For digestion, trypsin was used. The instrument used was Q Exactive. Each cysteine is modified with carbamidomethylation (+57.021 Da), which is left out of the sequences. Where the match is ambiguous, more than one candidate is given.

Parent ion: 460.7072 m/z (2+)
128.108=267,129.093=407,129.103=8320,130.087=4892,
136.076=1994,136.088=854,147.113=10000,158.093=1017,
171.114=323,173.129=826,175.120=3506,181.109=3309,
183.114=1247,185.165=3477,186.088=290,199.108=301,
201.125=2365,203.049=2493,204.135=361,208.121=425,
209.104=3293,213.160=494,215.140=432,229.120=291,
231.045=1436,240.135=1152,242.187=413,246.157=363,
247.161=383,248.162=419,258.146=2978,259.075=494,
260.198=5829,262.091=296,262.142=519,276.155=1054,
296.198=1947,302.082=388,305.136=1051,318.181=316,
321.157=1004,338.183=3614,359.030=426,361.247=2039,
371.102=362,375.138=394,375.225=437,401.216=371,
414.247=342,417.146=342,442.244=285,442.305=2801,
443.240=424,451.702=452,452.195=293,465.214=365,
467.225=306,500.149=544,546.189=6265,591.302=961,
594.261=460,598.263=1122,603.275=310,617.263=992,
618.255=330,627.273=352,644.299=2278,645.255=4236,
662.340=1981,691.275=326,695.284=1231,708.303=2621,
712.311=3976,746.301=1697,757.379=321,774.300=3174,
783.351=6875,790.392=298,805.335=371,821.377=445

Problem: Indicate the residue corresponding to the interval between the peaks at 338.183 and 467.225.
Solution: The difference is 129.042, which corresponds to glutamate (E), residue mass 129.043.

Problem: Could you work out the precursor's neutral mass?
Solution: The neutral mass is 919.400 Da, from (m/z − 1.00728) × 2.

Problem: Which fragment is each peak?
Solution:
ion	m/z
Imm-Y	136.076
y1-NH3+	158.093
y1+	175.120
a2+	181.109
b2+	209.104
b3-H2O+	305.136
y2-NH3+	321.157
y2+	338.183
prec-H2O++	451.702
prec-NH3++	452.195
y3+	467.225
y4+	598.263
y5-NH3+	695.284
y5+	712.311
b6+	746.301
y6+	783.351

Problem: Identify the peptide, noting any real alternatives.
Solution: HANMEYR - firm, 99%

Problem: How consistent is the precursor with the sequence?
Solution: The theoretical value, m/z 460.7058, yields a relative error of +3.1 ppm.

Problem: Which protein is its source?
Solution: Pre-mRNA-processing factor 39-1 (PRP39-1, Q93ZR3), residues 471 to 477 (shared; other genes: 5).

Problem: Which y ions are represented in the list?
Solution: y1, y2, y3, y4, y5 and y6.